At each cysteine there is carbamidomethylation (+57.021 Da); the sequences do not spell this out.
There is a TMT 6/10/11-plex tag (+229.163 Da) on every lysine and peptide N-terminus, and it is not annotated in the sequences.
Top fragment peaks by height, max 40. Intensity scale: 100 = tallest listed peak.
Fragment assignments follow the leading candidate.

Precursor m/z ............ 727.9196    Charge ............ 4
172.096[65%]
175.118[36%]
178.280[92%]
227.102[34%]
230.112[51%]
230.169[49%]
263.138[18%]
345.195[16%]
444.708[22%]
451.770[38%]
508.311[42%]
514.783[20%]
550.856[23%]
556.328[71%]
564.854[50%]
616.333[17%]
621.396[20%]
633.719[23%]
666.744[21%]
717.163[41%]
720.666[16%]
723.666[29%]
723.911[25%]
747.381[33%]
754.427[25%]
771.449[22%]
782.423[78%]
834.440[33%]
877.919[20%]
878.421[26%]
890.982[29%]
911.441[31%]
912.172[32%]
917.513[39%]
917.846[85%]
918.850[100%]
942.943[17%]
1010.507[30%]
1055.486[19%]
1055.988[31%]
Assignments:
m/z 175.118: y1
m/z 911.441: y9
m/z 1010.507: y10
m/z 834.440: y14^2
m/z 890.982: y15^2
m/z 451.770: b4^2
m/z 508.311: b5^2
m/z 564.854: b6^2
m/z 621.396: b7^2
m/z 771.449: b10^2
m/z 633.719: b11^3
m/z 666.744: b12^3
m/z 723.666: p-NH3^4
m/z 230.169: cleaved tag
m/z 723.911: p-NH3^4 M+1
Best hit: GEKELLIGNEKVTSGSTTTTR [90%]
Modifications: only the fixed ones
Calculated monoisotopic mass: 2907.6486 Da
Precursor mass error: +0.3 ppm
Share of listed intensity explained: 33%
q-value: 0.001
Order taken from the database: G1-E4, G8-E10, T13-T20

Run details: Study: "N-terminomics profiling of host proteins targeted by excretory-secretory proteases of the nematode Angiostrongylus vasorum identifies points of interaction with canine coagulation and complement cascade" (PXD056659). Species listed for the study: Canis lupus familiaris and Angiostrongylus vasorum. The sample: material: plasma (citrate); health: healthy; tmt channels: Angiostrongylus vasorum ESP-treated and PBS control, 5 dogs each; extract: post-polymer N-terminal peptides (TAILS). Protease for the digest: trypsin. Which instrument and fragmentation? Orbitrap Fusion Lumos and HCD.